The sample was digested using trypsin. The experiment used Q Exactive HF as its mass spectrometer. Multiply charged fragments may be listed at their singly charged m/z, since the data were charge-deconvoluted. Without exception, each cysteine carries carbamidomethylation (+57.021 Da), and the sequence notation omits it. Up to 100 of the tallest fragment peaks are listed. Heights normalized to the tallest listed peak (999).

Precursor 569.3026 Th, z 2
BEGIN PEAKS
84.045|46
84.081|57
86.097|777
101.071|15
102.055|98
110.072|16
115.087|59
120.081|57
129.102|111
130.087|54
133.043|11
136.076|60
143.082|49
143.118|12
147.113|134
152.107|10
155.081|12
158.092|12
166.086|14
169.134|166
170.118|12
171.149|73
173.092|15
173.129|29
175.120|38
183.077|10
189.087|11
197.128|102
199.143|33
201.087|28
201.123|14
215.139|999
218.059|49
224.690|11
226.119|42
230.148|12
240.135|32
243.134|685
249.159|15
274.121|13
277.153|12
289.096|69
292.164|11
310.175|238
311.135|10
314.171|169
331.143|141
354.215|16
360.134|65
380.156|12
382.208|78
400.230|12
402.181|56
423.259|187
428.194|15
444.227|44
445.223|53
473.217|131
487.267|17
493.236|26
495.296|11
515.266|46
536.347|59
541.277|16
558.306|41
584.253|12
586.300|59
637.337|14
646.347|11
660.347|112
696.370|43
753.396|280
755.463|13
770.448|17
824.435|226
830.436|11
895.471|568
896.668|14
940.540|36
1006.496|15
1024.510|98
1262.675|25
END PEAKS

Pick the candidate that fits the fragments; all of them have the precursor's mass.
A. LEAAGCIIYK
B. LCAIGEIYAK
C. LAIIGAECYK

A, peptide LEAAGCIIYK. Totals of matched b and y ions: 11 for A, 4 for B and 3 for C.

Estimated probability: 99%
Identified fragments: 215.14 a(2) | 86.10 imm(L/I) | 243.13 b(2) | 895.47 y(8) | 753.40 y(6) | 310.18 y(2) | 824.44 y(7) | 423.26 y(3) | 314.17 b(3) | 331.14 int GCI | 147.11 y(1) | 129.10 y(1)-H2O | 102.06 imm(E) | 1024.51 y(9) | 289.10 int AGC | 360.13 int AAGC | 136.08 imm(Y) | 536.35 y(4) | 115.09 int AA-CO | 84.08 imm(K-NH3) | 402.18 int AGCI | 130.09 y(1)-NH3 | 218.06 int GC | 143.08 int AA | 84.05 imm(E-H2O) | 444.23 int GCII | 696.37 y(5) | 201.09 int EA | 1006.50 y(9)-H2O | 173.09 int EA-CO | 249.16 int IY-CO | 274.12 int CI | 277.15 int IY | 584.25 b(6)-H2O | 292.16 y(2)-H2O | 133.04 imm(C(cam)) | 183.08 int EA-H2O